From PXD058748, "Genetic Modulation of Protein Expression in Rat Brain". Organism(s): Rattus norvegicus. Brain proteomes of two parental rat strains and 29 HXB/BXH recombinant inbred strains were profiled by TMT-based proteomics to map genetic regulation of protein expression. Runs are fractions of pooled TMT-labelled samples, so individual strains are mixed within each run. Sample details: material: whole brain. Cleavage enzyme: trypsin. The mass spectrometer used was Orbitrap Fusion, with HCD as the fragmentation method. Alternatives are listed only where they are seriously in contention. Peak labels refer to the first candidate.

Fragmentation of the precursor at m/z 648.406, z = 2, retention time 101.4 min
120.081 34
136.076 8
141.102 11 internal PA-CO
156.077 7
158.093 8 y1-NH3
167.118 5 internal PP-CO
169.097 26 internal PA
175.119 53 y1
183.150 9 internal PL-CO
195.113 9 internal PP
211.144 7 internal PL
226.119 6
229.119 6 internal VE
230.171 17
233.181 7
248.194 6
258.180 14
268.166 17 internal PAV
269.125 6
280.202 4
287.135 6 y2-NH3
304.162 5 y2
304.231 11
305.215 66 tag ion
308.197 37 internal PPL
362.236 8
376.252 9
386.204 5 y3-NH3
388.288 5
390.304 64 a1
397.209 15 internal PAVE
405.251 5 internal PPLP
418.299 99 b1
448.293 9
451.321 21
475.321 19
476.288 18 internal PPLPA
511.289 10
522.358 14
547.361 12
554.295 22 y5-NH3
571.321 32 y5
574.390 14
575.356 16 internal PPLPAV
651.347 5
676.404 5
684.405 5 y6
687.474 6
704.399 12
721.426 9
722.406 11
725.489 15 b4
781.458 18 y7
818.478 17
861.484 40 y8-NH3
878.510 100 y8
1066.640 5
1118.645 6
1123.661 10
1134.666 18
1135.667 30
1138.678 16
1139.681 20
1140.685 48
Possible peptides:
#1 (tmtpro)-LPPLPAVER (confidence 0.99)
Modified residues: a TMTpro tag on the N-terminus; Formula: C54[13C]7H103N13[15N]2O15; Calculated mass: 1294.7934 Da; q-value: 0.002; Protein: Double-stranded RNA-binding protein Staufen homolog 1 (Stau1, Q66HP4); Organism: Rattus norvegicus; Measured neutral mass: 1294.797 Da; Residues whose order the peaks leave open: P5-V7